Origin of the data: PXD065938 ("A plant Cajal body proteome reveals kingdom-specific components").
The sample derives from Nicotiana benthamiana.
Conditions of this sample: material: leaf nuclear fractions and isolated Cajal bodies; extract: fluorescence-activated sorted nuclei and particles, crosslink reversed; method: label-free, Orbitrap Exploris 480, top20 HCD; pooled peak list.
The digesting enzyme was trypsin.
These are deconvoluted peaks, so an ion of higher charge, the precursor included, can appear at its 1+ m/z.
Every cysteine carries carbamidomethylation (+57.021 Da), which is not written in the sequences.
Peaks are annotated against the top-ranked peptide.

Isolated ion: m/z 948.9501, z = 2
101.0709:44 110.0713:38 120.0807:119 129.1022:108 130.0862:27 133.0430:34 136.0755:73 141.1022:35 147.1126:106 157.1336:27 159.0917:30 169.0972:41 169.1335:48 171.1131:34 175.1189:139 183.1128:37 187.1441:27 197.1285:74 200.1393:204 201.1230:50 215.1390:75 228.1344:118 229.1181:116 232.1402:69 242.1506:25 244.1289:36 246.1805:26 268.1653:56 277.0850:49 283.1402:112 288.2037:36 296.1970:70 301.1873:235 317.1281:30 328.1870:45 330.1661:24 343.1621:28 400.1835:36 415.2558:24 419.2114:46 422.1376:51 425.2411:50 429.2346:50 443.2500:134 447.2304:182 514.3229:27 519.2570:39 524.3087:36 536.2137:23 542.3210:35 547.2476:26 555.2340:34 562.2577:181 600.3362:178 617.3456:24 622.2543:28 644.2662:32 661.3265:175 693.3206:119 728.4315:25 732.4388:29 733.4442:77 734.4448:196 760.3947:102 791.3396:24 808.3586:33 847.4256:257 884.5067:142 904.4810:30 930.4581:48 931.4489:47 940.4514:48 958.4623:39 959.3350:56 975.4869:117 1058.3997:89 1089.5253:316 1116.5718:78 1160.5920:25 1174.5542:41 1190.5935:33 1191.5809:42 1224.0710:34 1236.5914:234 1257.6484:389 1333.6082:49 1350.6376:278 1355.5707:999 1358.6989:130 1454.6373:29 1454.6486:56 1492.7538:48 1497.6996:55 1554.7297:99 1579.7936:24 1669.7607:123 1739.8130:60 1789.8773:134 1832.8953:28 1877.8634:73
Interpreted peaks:
y11 1355.57
y1 175.12
b4 443.25
y8 1058.40
b2 215.14
b2-H2O 197.13
imm Y 136.08
b3-H2O 296.20
y2 232.14
y7 959.34
TVEV internal 429.23
b4-H2O 425.24
VEV internal 328.19
b5-H2O 524.31
b5 542.32
imm C(cam) 133.04
y4 555.23
y12 1454.64
a5 514.32
a2 187.14
a4 415.26
TVE internal 330.17
Sequences that fit:
  LTVEVPTVVCEDCYGR 90%
Elemental formula: C80H129N21O28S2; Mass error: +5.2 ppm; Bond coverage: 8 of 15; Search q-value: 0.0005; Stretches of unproven order: L1-T2, V3-E4, P6-V8, C10-D12, C13-Y14